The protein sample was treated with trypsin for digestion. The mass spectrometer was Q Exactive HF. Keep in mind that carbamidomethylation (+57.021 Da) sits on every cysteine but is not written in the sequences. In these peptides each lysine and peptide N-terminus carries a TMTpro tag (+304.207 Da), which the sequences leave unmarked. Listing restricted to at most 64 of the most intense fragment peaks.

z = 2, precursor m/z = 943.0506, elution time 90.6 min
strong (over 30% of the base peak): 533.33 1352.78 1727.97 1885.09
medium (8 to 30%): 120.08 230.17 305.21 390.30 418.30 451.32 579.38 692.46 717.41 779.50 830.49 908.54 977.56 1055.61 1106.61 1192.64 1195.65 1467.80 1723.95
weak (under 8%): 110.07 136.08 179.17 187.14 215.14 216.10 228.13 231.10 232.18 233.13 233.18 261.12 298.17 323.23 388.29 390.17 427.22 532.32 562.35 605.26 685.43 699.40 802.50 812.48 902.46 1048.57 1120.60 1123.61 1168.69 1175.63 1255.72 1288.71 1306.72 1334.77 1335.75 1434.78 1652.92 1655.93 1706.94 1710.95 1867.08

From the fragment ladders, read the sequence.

The 2+ precursor ion, m/z 943.0506, has neutral mass 1884.087 Da.

y ladder, starting at 19.018 for water plus a proton, read from the C-terminus:
y1 451.32: +432.30 = K(+304.21)
y2 579.38: +128.06 = Q
y3 692.46: +113.08 = L/I
y4 779.50: +87.04 = S
y5 908.54: +129.04 = E
y6 1055.61: +147.07 = F
y7 1168.69: +113.08 = L/I
y8 1255.72: +87.03 = S
y9 1352.78: +97.06 = P
y10 1467.80: +115.02 = D
End of the y ladder to MH+: 417.29 = L/I with the terminal +304.21

b series | from N-terminus | start H+ (1.007):
b1 418.30: +417.29 = L/I with the terminal +304.21
b2 533.33: +115.03 = D
b4 717.41: +184.08 = a gap, perhaps P + S
b5 830.49: +113.08 = L/I
b6 977.56: +147.07 = F
b7 1106.61: +129.05 = E
b9 1306.72: +200.11 = a gap, perhaps L/I + S, or T + V
b10 1434.78: +128.06 = Q
(MH+ - H2O) less the final b ion: 432.30 = K(+304.21)

The spectrum matches LDPSIFESLQK, whose calculated mass is 1884.085 Da. Telling L from I takes more than these masses.

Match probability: 99%
Assignments:
120.08: imm. F
305.21: cleaved tag
390.30: a1
418.30: b1
451.32: y1
533.33: b2
562.35: y2-NH3
579.38: y2
692.46: y3
699.40: b4-H2O
717.41: b4
779.50: y4
802.50: a5
812.48: b5-H2O
830.49: b5
908.54: y5
977.56: b6
1055.61: y6
1106.61: b7
1168.69: y7
1175.63: b8-H2O
1255.72: y8
1288.71: b9-H2O
1306.72: b9
1334.77: y9-H2O
1335.75: y9-NH3
1352.78: y9
1434.78: b10
1467.80: y10
1885.09: precursor